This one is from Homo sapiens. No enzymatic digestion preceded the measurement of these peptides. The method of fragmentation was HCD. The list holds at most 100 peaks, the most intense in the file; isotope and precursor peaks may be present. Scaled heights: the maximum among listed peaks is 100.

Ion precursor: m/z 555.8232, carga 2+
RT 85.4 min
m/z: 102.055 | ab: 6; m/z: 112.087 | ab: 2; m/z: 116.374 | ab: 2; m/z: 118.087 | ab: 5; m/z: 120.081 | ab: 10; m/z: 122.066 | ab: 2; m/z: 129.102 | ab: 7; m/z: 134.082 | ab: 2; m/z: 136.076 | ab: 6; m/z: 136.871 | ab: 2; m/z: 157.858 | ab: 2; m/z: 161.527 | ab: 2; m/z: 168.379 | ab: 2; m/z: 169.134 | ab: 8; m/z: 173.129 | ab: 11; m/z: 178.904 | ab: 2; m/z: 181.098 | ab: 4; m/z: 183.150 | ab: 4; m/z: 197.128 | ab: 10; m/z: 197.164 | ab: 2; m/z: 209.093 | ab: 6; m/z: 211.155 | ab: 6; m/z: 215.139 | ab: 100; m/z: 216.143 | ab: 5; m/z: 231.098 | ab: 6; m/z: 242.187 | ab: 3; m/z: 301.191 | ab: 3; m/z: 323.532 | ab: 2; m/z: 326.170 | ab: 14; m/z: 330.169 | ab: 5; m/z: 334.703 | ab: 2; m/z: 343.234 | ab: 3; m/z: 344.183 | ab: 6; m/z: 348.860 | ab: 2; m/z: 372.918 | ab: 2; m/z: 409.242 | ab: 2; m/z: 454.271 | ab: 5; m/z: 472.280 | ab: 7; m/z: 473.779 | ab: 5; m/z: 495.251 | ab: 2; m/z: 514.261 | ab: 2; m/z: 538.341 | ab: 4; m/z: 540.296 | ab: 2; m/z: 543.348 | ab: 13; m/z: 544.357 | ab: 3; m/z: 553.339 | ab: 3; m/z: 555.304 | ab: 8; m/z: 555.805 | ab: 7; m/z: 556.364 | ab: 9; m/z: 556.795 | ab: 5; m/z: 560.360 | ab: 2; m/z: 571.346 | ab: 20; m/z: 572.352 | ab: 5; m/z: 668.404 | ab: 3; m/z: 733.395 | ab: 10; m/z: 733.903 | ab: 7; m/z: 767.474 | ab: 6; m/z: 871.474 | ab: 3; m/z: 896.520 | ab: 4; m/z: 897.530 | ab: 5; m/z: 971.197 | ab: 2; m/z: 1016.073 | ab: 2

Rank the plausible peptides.
KLTEVPVEPV [high]

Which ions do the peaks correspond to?
118.087 y1; 215.139 y2; 344.183 y3; 540.296 y5; 242.187 b2; 343.234 b3; 472.280 b4; 571.346 b5; 668.404 b6; 334.703 b6^2+; 767.474 b7; 896.520 b8; 197.128 y2-H2O; 326.170 y3-H2O; 454.271 b4-H2O; 553.339 b5-H2O; 231.098 TE internal; 330.169 TEV internal; 102.055 imm. E; 216.143 y2 13C; 572.352 b5 13C

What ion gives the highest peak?
m/z 215.139 = y2; the last 2 residues (PV), charge 1+.